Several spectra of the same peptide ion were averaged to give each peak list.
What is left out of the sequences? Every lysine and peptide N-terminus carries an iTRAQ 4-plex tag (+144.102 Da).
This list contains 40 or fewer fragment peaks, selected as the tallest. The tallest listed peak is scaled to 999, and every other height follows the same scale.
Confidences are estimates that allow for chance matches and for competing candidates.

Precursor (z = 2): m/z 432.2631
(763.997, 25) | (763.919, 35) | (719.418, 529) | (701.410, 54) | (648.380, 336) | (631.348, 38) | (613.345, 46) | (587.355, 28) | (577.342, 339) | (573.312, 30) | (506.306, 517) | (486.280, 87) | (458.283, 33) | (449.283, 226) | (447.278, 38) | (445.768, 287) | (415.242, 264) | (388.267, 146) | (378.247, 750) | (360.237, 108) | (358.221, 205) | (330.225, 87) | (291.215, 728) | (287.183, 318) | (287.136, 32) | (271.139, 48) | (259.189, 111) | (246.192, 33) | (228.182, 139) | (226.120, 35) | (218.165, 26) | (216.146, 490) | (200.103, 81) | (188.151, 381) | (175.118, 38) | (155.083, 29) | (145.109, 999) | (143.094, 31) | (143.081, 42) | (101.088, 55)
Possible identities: {"AAAGASK": 0.99}
Mods: only the fixed ones
Backbone bonds with an ion: 6 of 6
Protein match: Polyribonucleotide nucleotidyltransferase 1, chloroplastic (PNP1, Q8GZQ3)
Residues: 871-877
Species: Arabidopsis thaliana
Residues the ladder does not order: none
Explained peaks: 143.081 int(AA); 145.109 intact tag; 188.151 a1; 200.103 int(AAG); 216.146 b1; 259.189 a2; 271.139 int(AAGA); 287.136 int(AGAS); 287.183 b2; 291.215 y1; 330.225 a3; 358.221 b3; 360.237 y2-H2O; 378.247 y2; 415.242 b4; 449.283 y3; 458.283 a5; 486.280 b5; 506.306 y4; 573.312 b6; 577.342 y5; 631.348 y6-NH3; 648.380 y6

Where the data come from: The specimen is from Arabidopsis thaliana. Spectra were acquired by HCD fragmentation.